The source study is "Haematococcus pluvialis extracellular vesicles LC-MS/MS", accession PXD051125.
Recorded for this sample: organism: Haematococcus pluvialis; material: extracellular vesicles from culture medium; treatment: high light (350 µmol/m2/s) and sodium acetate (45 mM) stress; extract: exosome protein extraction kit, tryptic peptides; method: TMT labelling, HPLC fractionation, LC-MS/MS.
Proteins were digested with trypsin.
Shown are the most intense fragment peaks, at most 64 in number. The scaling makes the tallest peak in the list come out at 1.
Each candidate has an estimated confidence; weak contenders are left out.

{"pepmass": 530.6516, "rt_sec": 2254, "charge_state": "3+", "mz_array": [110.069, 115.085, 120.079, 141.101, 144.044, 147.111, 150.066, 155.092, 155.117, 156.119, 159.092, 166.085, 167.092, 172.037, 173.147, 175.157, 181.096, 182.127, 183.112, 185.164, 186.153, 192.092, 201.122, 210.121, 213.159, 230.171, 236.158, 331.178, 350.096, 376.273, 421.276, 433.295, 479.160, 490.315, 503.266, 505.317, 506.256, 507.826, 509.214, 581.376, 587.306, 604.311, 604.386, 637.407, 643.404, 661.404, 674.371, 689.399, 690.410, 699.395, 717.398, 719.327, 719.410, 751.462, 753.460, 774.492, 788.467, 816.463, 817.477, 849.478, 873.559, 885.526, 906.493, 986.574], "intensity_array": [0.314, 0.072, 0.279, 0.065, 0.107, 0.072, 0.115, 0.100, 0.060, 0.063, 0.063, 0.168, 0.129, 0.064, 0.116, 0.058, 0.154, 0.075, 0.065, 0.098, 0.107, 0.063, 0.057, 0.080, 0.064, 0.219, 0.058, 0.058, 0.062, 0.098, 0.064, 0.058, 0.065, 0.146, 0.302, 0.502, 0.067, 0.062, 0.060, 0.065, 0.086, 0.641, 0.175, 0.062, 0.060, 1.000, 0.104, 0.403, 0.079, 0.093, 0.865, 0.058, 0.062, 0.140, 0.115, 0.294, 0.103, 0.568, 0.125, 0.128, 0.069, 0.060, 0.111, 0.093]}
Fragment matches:
376.273: y1 +K[TMT6plex]
505.317: y2 +E
604.386: y3 +V
661.404: y4 +G
774.492: y5 +L
873.559: y6 +V
503.266: b3 +[TMT6plex]-GTD
604.311: b4 +T
717.398: b5 +I
816.463: b6 +V
986.574: b8 +LG
643.404: y4-18
699.395: b5-18
689.399: a5
788.467: a6
185.164: internal IV-28
213.159: internal IV
230.171: intact tag
Match: [TMT6plex]-GTDTIVLGVEK[TMT6plex]
Assignment confidence: high, 99%
Modified residues: a TMT 6/10/11-plex tag on the N-terminus and a TMT 6/10/11-plex tag on K11; Molecular formula: C65[13C]8H126N14[15N]2O22; Calculated monoisotopic mass: 1588.9442 Da; Matched intensity: 57%; Cleavages seen: 8 of 10; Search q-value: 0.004; Source protein: Proteasome subunit alpha type (HaLaN_21799, A0A699ZZ21); Protein positions: 27-37; Order taken from the database: G1-D3